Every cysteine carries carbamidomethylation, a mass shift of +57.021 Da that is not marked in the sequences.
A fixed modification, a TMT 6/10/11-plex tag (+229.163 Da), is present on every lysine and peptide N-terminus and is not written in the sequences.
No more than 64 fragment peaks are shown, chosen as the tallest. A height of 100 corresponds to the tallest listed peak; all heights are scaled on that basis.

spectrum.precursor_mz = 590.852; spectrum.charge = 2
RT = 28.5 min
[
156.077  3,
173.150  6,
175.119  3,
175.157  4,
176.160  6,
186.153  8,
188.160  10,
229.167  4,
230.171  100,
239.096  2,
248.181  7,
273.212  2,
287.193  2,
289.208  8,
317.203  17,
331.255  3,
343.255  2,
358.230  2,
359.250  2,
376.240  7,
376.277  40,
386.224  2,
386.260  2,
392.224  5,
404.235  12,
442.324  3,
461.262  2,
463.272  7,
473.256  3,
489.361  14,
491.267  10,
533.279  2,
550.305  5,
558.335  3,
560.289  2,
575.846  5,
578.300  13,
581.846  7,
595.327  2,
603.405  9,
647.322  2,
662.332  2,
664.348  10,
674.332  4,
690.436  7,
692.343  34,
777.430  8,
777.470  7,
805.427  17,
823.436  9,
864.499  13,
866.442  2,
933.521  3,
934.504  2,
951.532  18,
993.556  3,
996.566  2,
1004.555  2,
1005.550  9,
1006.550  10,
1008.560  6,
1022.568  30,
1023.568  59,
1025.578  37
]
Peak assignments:
376.277: y1
489.361: y2
603.405: y3
690.436: y4
777.470: y5
864.499: y6
317.203: b1
404.235: b2
491.267: b3
578.300: b4
692.343: b5
805.427: b6
359.250: y1-NH3
386.224: b2-H2O
473.256: b3-H2O
560.289: b4-H2O
674.332: b5-H2O
289.208: a1
376.240: a2
463.272: a3
550.305: a4
664.348: a5
777.430: a6
581.846: p-H2O 2+
230.171: tag ion
Candidates:
* SSSSNLK | 99%
Modified residues: only the fixed ones
Calculated mass: 1179.6865 Da
Explained intensity: 56%
Bonds covered: 6 of 6
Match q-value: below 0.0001
Observed mass: 1179.689 Da
Stretches of unproven order: none

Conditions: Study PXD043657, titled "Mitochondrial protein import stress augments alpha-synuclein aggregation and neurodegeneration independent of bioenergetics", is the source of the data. This sample is of Mus musculus origin. Triton X-100 insoluble spinal cord fraction, EasyPep trypsin/Lys-C digestion, TMT labelling, pooled, high-pH reversed-phase fractionation into 8 fractions, 135 min nanoLC gradient, Orbitrap Fusion Lumos, MS2 at 50k resolution. The sample: material: spinal cord, Triton X-100 insoluble fraction; extract: 0.5% Triton X-100 insoluble fraction. The protein sample was treated with trypsin for digestion. The mass spectrometer used for acquisition was Orbitrap Fusion Lumos.